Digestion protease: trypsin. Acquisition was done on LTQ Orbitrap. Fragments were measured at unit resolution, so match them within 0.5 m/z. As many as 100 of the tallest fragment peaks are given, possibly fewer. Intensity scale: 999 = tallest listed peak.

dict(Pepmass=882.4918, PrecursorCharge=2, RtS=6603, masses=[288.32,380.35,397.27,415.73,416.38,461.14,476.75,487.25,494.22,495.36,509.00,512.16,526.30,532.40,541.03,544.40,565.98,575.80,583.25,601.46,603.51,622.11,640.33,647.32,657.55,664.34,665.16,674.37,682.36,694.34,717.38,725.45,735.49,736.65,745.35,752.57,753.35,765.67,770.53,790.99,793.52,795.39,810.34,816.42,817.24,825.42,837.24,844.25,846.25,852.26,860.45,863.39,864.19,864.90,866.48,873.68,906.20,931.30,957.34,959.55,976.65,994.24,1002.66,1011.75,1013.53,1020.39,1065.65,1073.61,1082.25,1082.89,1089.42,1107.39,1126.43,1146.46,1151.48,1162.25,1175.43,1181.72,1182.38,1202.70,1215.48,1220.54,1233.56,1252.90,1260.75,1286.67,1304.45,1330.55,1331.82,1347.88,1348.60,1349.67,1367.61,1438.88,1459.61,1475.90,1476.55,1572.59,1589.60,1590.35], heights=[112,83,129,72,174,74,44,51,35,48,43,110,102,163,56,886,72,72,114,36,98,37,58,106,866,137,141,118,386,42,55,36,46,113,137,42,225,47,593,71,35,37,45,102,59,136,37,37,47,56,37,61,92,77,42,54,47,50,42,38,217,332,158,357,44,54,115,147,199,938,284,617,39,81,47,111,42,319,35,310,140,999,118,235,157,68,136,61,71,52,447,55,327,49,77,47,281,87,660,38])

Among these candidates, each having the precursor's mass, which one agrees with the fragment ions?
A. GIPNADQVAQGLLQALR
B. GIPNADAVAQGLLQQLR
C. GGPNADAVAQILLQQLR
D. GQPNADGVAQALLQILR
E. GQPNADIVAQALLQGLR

Chosen: C (GGPNADAVAQILLQQLR). b and y ion matches: 8 for A, 11 for B, 23 for C, 9 for D and 12 for E.

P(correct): 99%
Identified fragments:
| m/z | ion |
|---|---|
| 288.32 | y2 |
| 416.38 | y3 |
| 544.40 | y4 |
| 657.55 | y5 |
| 770.53 | y6 |
| 1011.75 | y8 |
| 1082.89 | y9 |
| 1181.72 | y10 |
| 1252.90 | y11 |
| 1367.61 | y12 |
| 1438.88 | y13 |
| 825.42 | y15^2+ |
| 397.27 | b5 |
| 512.16 | b6 |
| 583.25 | b7 |
| 682.36 | b8 |
| 753.35 | b9 |
| 994.24 | b11 |
| 1107.39 | b12 |
| 1220.54 | b13 |
| 1348.60 | b14 |
| 1476.55 | b15 |
| 526.30 | y4-H2O |
| 640.33 | y5-NH3 |
| 752.57 | y6-H2O |
| 866.48 | y7-NH3 |
| 1065.65 | y9-NH3 |
| 494.22 | b6-H2O |
| 495.36 | b6-NH3 |
| 664.34 | b8-H2O |
| 665.16 | b8-NH3 |
| 863.39 | b10-H2O |
| 976.65 | b11-H2O |
| 1089.42 | b12-H2O |
| 1202.70 | b13-H2O |
| 1331.82 | b14-NH3 |
| 1459.61 | b15-NH3 |
| 725.45 | a9 |